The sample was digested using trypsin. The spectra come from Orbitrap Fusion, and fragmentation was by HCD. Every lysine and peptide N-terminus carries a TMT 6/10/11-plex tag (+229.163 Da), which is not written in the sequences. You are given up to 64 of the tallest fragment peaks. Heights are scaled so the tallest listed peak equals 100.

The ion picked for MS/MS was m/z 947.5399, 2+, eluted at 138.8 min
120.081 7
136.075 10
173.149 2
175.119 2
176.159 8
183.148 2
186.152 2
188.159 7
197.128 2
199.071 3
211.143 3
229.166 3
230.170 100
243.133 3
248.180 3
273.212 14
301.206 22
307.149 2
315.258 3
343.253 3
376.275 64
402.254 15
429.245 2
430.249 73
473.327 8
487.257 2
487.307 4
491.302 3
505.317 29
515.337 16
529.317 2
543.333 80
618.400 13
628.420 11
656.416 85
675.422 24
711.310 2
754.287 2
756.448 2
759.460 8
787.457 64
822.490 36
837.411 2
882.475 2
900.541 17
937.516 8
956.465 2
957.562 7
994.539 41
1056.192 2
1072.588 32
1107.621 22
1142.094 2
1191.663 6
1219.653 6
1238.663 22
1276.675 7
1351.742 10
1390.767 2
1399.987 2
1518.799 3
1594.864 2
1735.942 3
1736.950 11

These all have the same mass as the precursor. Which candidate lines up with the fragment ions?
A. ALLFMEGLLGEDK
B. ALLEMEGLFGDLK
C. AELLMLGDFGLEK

C.

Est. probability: 0.99
Annotated peaks: 230.170 [whole tag], 656.416 [b4], 543.333 [b3], 430.249 [b2], 787.457 [b5], 376.275 [y1], 994.539 [y7], 822.490 [y5], 1072.588 [b8], 505.317 [y2], 675.422 [y4], 1238.663 [y9], 301.206 [b1], 1107.621 [y8], 900.541 [b6], 515.337 [a3], 402.254 [a2], 273.212 [a1], 618.400 [y3], 628.420 [a4], 1351.742 [y10], 937.516 [y6], 759.460 [a5], 957.562 [b7], 120.081 [imm(F)], 1276.675 [b10], 1219.653 [b9], 1191.663 [a9], 487.307 [y2-H2O], 1518.799 [b12], 243.133 [internal EL], 487.257 [internal ELLM]